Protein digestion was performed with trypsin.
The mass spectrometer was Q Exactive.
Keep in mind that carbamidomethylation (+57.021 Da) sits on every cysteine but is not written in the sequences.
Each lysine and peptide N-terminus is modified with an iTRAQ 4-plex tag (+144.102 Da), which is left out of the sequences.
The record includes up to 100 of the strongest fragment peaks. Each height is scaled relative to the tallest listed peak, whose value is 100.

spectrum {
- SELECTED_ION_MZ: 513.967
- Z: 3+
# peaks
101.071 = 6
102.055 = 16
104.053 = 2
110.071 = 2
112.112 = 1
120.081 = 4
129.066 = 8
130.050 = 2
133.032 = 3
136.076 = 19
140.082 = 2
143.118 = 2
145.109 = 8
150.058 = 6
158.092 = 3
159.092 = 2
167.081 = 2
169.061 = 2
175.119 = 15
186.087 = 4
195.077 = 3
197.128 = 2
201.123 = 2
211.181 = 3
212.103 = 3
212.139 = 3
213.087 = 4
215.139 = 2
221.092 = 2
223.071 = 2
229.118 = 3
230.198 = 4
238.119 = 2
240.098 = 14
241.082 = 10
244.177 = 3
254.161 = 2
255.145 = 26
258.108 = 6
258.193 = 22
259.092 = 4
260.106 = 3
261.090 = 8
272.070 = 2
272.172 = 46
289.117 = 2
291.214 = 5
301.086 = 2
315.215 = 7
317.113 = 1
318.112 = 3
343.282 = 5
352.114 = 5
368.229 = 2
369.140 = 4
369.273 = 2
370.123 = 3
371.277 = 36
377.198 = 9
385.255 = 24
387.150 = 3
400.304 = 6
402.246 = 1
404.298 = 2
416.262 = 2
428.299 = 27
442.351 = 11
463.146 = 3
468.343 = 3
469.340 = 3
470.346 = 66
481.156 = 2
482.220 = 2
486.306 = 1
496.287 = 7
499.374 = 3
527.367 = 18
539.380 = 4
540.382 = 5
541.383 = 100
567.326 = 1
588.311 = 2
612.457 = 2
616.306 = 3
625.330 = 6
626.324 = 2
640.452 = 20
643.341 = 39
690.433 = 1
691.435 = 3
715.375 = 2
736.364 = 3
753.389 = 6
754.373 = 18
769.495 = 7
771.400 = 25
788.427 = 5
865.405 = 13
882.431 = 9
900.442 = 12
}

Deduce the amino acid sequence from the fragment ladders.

With m/z 513.967 and charge 3+, the precursor has a neutral mass of 1538.879 Da.

y ions in order from the C-terminus, measured from water plus a proton (19.018):
y1 175.119: +156.101 = R
y2 272.172: +97.053 = P
y3 385.255: +113.083 = L/I
y5 643.341: +258.086 = a gap consistent with E + E
y6 771.400: +128.059 = Q
y7 900.442: +129.042 = E
Interval from the last y ion to the full peptide (MH+): 639.44 = residues left unassigned

The b ions, taken from the N-terminus, build up from a proton (1.007):
b1 258.193: +257.186 = L/I with the terminal +144.10
b2 371.277: +113.084 = L/I
b3 470.346: +99.069 = V
b4 541.383: +71.037 = A
b5 640.452: +99.069 = V
b6 769.495: +129.043 = E

What the steps support is LLVAVEQ(258.086 Da)LPR; they leave the rest open. Read L as L or I.

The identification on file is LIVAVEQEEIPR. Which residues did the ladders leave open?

258.086 Da is EE, whose residues add up to 258.085.
Total: 1538.879 Da calculated, 1538.879 Da from the precursor.

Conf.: confident
Labelled peaks: 541.383 [b4+] | 470.346 [b3+] | 272.172 [y2+] | 643.341 [y5+] | 371.277 [b2+] | 255.145 [y2-NH3+] | 771.400 [y6+] | 385.255 [y3+] | 258.193 [b1+] | 640.452 [b5+] | 754.373 [y6-NH3+] | 102.055 [Imm-E] | 175.119 [y1+] | 240.098 [internal-EQ-H2O] | 900.442 [y7+] | 442.351 [a3+] | 241.082 [internal-EE-H2O] | 882.431 [y7-H2O+] | 377.198 [y6-H2O++] | 145.109 [intact tag] | 496.287 [y4-H2O+] | 769.495 [b6+] | 625.330 [y5-H2O+] | 101.071 [Imm-Q] | 753.389 [y6-H2O+] | 258.108 [internal-EQ] | 343.282 [a2+] | 259.092 [internal-EE] | 230.198 [a1+] | 369.140 [internal-EQE-H2O] | 387.150 [internal-EQE] | 229.118 [internal-VE] | 158.092 [y1-NH3+] | 612.457 [a5+] | 201.123 [internal-VE-CO] | 254.161 [y2-H2O+] | 368.229 [y3-NH3+]